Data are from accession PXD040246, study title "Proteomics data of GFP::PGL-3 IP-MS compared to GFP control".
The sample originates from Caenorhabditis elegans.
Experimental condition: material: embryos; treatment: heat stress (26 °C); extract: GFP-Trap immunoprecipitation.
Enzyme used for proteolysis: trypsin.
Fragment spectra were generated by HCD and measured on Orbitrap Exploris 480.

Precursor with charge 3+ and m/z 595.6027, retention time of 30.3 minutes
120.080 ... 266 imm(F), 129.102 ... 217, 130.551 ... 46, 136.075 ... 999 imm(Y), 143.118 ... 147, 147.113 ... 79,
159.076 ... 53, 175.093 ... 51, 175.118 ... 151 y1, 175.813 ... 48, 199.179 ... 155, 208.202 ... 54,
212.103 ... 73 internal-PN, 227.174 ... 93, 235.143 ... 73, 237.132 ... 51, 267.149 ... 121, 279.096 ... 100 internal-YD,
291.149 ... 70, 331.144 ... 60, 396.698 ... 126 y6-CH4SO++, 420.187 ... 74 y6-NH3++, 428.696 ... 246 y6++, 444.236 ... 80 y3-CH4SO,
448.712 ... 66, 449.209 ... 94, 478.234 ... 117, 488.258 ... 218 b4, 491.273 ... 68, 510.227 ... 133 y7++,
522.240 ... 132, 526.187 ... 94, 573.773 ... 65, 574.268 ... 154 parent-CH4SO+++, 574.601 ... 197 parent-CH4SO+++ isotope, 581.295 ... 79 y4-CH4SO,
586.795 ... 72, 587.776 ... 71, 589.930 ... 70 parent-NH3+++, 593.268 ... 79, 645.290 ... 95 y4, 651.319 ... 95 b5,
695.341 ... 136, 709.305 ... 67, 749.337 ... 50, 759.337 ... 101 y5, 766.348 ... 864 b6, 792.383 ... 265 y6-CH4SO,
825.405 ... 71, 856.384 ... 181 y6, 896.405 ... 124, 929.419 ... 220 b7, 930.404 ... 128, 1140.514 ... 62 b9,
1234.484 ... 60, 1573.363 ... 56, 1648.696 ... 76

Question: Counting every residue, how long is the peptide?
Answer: 13 residues long.

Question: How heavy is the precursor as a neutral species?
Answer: 1783.786 Da; that is (m/z − 1.00728) times 3.

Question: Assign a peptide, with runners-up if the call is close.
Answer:
#1 RSPFYDYPNHM(+15.99)WR, very strong

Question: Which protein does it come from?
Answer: DnaJ homolog subfamily C member 10 (dnj-27, Q9XWE1), residues 643 to 655.

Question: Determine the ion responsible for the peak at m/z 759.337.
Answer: The m/z 759.337 peak is y5, meaning the last 5 residues (NHMWR), charge 1+.